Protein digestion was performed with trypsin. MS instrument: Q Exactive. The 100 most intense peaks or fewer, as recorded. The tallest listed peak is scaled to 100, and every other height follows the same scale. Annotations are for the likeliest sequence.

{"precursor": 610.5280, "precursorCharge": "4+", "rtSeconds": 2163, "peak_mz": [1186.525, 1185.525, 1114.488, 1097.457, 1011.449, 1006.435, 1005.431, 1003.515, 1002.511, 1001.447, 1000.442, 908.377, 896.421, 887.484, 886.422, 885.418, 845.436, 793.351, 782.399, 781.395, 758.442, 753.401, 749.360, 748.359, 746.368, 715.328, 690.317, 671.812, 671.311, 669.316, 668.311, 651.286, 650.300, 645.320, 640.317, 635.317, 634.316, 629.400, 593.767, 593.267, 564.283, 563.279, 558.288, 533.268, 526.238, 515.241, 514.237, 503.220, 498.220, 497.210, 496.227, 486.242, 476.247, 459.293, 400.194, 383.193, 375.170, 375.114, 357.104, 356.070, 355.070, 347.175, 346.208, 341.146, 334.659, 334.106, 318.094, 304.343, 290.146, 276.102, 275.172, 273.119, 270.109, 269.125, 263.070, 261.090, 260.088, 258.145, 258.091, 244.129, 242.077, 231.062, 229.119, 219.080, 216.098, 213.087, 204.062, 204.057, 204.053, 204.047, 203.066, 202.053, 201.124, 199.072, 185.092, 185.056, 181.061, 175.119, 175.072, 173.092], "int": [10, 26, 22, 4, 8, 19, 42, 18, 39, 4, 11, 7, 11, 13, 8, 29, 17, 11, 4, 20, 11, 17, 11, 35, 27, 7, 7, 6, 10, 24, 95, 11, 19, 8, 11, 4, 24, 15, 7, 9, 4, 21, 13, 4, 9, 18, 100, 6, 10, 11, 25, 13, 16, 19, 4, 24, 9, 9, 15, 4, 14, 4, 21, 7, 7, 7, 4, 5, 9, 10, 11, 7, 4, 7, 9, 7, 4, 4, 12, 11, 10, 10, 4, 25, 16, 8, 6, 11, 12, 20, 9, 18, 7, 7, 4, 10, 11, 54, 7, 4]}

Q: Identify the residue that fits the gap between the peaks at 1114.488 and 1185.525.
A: The interval measures 71.037 and matches alanine (A), residue mass 71.037.

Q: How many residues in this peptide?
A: It has 23 residues.

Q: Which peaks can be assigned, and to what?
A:
  175.119 y(1)
  290.146 y(2)
  476.247 y(4)
  563.279 y(5)
  634.316 y(6)
  748.359 y(7)
  885.418 y(8)
  1000.442 y(9)
  1114.488 y(10)
  1185.525 y(11)
  593.267 y(11)++
  671.311 y(13)++
  400.194 b(3)
  514.237 b(4)
  668.311 b(6)
  334.659 b(6)++
  781.395 b(7)
  896.421 b(8)
  1011.449 b(9)
  273.119 y(2)-NH3
  1097.457 y(10)-NH3
  269.125 b(2)-NH3
  496.227 b(4)-H2O
  497.210 b(4)-NH3
  650.300 b(6)-H2O
  651.286 b(6)-NH3
  486.242 a(4)
  640.317 a(6)
  753.401 a(7)
  175.072 internal SS
  185.056 internal DS-H2O
  201.124 internal LD-CO
  203.066 internal DS
  229.119 internal LD
  231.062 internal DD
  242.077 internal DSG-H2O
  244.129 internal SGV
  260.088 internal DSG
  318.094 internal DDS
  375.114 internal DDSG
  383.193 internal PGLD
  498.220 internal PGLDD
  515.241 b(4) isotope
  564.283 y(5) isotope
  593.767 y(11)++ isotope
  635.317 y(6) isotope
  669.316 b(6) isotope
  671.812 y(13)++ isotope
  749.360 y(7) isotope
  782.399 b(7) isotope
  886.422 y(8) isotope
  1001.447 y(9) isotope
  1186.525 y(11) isotope

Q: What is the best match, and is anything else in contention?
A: ERNNPGLDDSGVANDHNASSVDR, confident, 99%